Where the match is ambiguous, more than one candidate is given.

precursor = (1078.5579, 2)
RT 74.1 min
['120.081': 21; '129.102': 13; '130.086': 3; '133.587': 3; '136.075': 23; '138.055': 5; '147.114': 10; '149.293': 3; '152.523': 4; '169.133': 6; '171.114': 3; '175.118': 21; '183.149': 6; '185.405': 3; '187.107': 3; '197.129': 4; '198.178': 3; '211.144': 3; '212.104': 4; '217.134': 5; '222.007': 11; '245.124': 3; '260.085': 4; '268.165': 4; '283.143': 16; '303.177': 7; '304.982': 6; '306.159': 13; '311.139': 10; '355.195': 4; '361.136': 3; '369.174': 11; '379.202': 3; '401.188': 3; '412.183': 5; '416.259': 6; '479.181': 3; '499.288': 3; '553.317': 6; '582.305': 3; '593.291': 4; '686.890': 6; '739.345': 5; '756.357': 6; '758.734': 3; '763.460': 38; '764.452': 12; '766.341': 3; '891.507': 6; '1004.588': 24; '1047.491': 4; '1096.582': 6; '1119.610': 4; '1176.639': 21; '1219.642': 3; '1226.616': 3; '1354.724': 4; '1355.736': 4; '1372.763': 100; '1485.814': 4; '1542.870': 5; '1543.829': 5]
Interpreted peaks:
120.081  imm. F
136.075  imm. Y
169.133  internal-PV-CO
171.114  internal-GL
175.118  y1
183.149  internal-LP-CO
197.129  internal-PV
211.144  internal-LP
260.085  internal-SDG
268.165  internal-GLP
283.143  a2
303.177  y2
311.139  b2
361.136  internal-TSDG
369.174  internal-PVGD
412.183  b3
416.259  y3
553.317  y4
686.890  y12++
763.460  y6
766.341  b7-H2O
891.507  y7
1004.588  y8
1119.610  y9
1176.639  y10
1355.736  y12-NH3
1372.763  y12
1542.870  y14
Candidate peptides:
* YFTSDGLPVGDLQPLHIQR (prob. 0.99)
PTMs: none | Error: -2.3 ppm | Cleavages seen: 13 of 18 | Organism: Mus musculus | Residues whose order the peaks leave open: Y1-F2, S4-D5, G6-L7, P8-V9, P14-L15

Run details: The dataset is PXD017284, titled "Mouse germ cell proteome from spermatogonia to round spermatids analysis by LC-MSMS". The specimen is from Mus musculus. Sample details: material: male germ cells; fraction: fraction 4. The digesting enzyme was trypsin. Instrument: Q Exactive HF; fragmentation: HCD.